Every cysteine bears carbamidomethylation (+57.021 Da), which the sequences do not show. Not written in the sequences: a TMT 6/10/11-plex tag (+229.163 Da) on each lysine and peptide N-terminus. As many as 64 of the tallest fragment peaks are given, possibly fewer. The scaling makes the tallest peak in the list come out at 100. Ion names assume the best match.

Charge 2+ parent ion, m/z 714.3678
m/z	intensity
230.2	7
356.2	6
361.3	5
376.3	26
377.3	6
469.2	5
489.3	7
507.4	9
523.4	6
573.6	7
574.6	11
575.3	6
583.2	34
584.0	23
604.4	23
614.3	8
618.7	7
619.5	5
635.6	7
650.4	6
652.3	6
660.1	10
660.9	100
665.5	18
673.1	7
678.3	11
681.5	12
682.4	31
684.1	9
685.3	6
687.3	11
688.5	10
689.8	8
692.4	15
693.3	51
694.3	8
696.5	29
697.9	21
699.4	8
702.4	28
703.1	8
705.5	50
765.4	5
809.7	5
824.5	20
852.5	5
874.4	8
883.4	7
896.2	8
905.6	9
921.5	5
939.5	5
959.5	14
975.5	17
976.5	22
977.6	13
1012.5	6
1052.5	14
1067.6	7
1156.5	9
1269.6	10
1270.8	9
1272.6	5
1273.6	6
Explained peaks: [(376.3, "y1"), (507.4, "y2"), (824.5, "y5"), (939.5, "y6"), (1067.6, "y7"), (361.3, "b1"), (604.4, "b3"), (1052.5, "b7"), (377.3, "y1+i")]
Best match: MQDTSEMK
How sure: near certain
Lower-ranked matches: n/a
Monoisotopic mass: 1426.7202 Da
Precursor error: +0.6 ppm
Share of listed intensity explained: 13%
Bonds covered: 5 of 7
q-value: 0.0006
From protein: Utrophin (UTRN, P46939)
Protein's organism: Homo sapiens
Order taken from the database: T4-E6

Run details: Biological source: Homo sapiens. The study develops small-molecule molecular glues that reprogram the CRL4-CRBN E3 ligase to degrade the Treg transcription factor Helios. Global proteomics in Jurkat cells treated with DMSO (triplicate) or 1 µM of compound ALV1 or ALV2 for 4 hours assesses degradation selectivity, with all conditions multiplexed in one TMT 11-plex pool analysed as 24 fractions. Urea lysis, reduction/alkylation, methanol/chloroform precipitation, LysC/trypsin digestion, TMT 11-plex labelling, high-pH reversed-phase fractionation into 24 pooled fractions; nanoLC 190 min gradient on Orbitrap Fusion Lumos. Proteins were proteolysed with trypsin. Fragmentation: CID; instrument: Orbitrap Fusion Lumos. The fragment scans are low resolution (about ±0.5 m/z).